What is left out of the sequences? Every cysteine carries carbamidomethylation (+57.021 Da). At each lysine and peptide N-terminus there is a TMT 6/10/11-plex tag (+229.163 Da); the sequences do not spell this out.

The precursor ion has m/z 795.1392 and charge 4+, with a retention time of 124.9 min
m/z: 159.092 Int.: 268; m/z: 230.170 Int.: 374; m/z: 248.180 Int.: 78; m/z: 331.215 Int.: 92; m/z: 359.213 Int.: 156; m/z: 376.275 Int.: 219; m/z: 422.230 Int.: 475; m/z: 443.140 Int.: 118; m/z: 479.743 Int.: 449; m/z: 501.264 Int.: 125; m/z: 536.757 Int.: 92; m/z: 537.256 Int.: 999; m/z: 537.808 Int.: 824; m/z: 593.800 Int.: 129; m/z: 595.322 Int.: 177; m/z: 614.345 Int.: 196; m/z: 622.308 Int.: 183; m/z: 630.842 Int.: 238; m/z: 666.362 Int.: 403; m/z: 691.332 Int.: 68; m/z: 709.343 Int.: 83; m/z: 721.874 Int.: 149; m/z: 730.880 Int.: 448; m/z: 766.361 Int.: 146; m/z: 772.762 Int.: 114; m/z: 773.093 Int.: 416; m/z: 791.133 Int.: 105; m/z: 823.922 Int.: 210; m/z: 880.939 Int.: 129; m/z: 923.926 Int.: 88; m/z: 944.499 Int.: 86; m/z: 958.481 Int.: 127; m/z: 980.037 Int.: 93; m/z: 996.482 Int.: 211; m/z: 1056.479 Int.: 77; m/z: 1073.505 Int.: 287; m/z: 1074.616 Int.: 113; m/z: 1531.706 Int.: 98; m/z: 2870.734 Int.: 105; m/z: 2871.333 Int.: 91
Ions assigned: b8²⁺ at 537.256, y7²⁺ at 537.808, b6²⁺ at 422.230, b7²⁺ at 479.743, y11²⁺ at 730.880, y10²⁺ at 666.362, whole tag at 230.170, b8 at 1073.505, W immonium at 159.092, y9²⁺ at 630.842, y1 at 376.275, y16²⁺ at 996.482, y12²⁺ at 823.922, b4-NH3 at 614.345, b10²⁺ at 622.308, y8²⁺ at 595.322, y11-H2O²⁺ at 721.874, b13²⁺ at 766.361, b9²⁺ at 593.800, y13²⁺ at 880.939, b7 at 958.481, int(PDDD) at 443.140, y7 at 1074.616, b13 at 1531.706, y3²⁺ at 331.215, b15²⁺ at 923.926, y6-NH3 at 944.499, b12²⁺ at 709.343, b8-NH3 at 1056.479
Best match: RSASPDDDLGSSNWEAADLGNEERK
Conf.: confident, 99%
Modifications: only the fixed ones; Molecular formula: C126[13C]8H211N37[15N]2O50; Monoisotopic mass: 3176.5376 Da; Explained intensity: 84%; Backbone bonds with an ion: 14 of 24; Protein's organism: Homo sapiens; Neutral mass: 3176.528 Da; Order taken from the database: R1-D6, L19-E22, E23-R24

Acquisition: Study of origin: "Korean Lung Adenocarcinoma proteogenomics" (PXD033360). Derived from Homo sapiens. Conditions of this sample: material: lung tissue; clinical group: never-smoker lung adenocarcinoma without EGFR or ALK alteration; extract: tryptic peptides, high-pH reversed-phase fraction, global proteome; fraction: 8. Digestion enzyme: trypsin. Fragmentation was carried out by HCD, with Q Exactive as the instrument.